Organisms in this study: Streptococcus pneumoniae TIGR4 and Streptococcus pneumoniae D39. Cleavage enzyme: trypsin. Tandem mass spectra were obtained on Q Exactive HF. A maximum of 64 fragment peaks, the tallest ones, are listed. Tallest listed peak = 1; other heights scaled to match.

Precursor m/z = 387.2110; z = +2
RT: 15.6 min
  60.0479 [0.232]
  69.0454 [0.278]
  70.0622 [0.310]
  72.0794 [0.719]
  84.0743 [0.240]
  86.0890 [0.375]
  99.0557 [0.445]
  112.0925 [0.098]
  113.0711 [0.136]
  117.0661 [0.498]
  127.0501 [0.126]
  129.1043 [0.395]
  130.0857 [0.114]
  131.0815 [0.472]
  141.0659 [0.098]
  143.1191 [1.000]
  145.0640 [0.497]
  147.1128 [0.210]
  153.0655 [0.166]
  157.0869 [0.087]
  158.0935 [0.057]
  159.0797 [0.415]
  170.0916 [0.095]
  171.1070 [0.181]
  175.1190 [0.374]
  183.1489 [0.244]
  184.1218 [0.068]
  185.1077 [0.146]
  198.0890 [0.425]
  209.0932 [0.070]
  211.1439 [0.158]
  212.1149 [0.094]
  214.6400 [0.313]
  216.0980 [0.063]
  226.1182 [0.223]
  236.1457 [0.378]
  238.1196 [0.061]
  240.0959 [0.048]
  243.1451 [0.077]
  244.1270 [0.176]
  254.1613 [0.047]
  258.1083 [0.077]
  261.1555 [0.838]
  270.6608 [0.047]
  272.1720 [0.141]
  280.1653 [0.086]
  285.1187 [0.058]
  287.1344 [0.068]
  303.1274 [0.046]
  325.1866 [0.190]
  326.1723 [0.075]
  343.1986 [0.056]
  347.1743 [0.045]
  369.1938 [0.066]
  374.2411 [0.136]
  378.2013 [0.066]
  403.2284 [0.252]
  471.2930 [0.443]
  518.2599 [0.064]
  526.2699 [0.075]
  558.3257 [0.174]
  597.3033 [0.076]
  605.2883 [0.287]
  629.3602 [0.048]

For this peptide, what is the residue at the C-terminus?
K = lysine.

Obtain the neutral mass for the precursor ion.
The calculation (m/z − 1.00728) × 2 returns 772.407 Da.

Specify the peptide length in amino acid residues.
8 residues long.

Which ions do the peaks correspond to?
147.1128: y1 +K
261.1555: y2 +N
374.2411: y3 +I
471.2930: y4 +P
236.1457: y4^2
558.3257: y5 +S
629.3602: y6 +A
216.0980: b3 +GSA
303.1274: b4 +S
130.0857: y1-NH3
243.1451: y2-H2O
244.1270: y2-NH3
270.6608: y5-H2O^2
127.0501: b2-H2O
198.0890: b3-H2O
285.1187: b4-H2O
117.0661: a2
378.2013: prec-H2O^2
325.1866: internal-PIN

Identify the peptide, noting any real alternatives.
GSASPINK [secure]

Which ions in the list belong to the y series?
y1, y2, y3, y4, y5 and y6.

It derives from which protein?
Large ribosomal subunit protein uL22 (rplV, Q04MN1, Streptococcus pneumoniae), residues 95 to 102.